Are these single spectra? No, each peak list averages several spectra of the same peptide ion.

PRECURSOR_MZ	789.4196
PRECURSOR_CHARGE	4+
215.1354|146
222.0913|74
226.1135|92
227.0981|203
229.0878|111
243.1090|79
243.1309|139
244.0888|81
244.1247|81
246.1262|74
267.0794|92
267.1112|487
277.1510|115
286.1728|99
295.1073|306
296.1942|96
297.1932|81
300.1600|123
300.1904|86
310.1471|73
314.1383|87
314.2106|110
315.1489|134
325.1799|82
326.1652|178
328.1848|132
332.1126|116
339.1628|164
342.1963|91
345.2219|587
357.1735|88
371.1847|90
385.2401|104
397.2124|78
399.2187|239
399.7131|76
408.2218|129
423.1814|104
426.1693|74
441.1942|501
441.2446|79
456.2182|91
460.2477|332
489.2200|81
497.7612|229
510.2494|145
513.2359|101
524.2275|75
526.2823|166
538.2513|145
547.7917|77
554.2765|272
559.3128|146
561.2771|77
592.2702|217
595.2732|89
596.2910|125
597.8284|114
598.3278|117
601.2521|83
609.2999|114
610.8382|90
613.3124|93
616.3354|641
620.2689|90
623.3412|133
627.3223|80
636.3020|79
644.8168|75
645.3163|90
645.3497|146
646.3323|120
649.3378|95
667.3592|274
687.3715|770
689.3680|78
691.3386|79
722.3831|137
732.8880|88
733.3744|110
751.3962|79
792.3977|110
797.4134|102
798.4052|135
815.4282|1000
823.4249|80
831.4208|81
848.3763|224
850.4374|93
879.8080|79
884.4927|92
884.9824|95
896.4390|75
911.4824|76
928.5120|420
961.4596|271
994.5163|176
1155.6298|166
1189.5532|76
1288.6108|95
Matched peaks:
mz,ion
345.2219,y3+
460.2477,y4+
559.3128,y5+
616.3354,y6+
687.3715,y7+
815.4282,y8+
408.2218,y8++
928.5120,y9+
1155.6298,y11+
295.1073,b2+
620.2689,b5+
848.3763,b7+
961.4596,b8+
1189.5532,b11+
1288.6108,b12+
598.3278,y6-H2O+
300.1600,y6-NH3++
797.4134,y8-H2O+
798.4052,y8-NH3+
911.4824,y9-NH3+
732.8880,y14-H2O++
267.1112,a2+
592.2702,a5+
215.1354,int. TI
227.0981,int. PE
229.0878,int. GGN
243.1090,int. QN
286.1728,int. TIA
300.1904,int. VVT
314.1383,int. AQN
326.1652,int. PEV
328.1848,int. VDL
342.1963,int. DLI
385.2401,int. VTIA
399.2187,int. DLIG
441.1942,int. PEVD
554.2765,int. PEVDL
667.3592,int. PEVDLI
Proposed sequence: MYPEVDLIGGNVVTIAQAQNLIQAGVDGLR
P(correct): 0.99
Mods: none; Share of listed intensity explained: 59%

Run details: Source species: Zea mays. How were the ions fragmented? By CID.